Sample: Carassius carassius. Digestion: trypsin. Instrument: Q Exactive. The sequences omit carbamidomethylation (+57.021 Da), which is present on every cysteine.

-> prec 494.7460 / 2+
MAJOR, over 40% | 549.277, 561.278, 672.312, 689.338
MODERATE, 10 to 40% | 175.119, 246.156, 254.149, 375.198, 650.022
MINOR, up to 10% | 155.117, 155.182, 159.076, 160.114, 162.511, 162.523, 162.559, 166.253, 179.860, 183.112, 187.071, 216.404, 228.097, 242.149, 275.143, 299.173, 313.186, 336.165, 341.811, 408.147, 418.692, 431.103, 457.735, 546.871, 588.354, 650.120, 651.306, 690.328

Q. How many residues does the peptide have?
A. 8 amino acid residues.

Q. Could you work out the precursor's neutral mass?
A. Take the m/z, subtract 1.00728, multiply what remains by 2, and you get 987.477 Da.

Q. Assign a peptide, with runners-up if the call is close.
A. EGIQWEAR (prob. 0.99)

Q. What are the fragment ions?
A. y1 (175.119) | y2 (246.156) | y3 (375.198) | y4 (561.278) | y5 (689.338) | b2 (187.071) | y5-NH3 (672.312) | y5-H2O^2+ (336.165) | a2 (159.076) | int(IQ) (242.149) | int(GIQ) (299.173)

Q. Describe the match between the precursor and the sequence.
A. Referenced to the computed m/z of 494.7460, the error is +0.1 ppm.